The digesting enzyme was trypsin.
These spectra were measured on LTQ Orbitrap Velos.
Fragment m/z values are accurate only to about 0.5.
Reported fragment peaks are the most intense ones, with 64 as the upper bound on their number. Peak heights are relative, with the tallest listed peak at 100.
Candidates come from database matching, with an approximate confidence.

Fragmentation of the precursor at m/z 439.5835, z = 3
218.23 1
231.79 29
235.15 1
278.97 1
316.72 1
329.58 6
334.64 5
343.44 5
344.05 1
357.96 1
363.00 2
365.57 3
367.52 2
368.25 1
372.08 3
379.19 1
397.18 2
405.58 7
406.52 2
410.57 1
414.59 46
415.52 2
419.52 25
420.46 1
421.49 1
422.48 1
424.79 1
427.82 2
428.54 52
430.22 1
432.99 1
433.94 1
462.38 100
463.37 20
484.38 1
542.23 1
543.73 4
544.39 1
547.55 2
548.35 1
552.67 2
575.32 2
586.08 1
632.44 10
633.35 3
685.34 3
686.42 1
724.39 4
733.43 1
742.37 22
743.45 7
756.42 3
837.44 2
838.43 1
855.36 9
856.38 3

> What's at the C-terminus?
K, that is, lysine.

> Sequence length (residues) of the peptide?
Residue count: 12.

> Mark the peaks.
mz,ion
462.38,y4
231.79,y4++
575.32,y5
632.44,y6
685.34,b6
343.44,b6++
742.37,b7
855.36,b8
428.54,b8++
724.39,b7-H2O
837.44,b8-H2O
419.52,b8-H2O++
463.37,y4 iso1
633.35,y6 iso1
686.42,b6 iso1
743.45,b7 iso1
838.43,b8-H2O iso1
856.38,b8 iso1

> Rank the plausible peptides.
VIHSFTGIPFAK
How sure: near certain, 99%

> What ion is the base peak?
The ion y4 gives the peak at m/z 462.38; it corresponds to the last 4 residues (PFAK), charge 1+.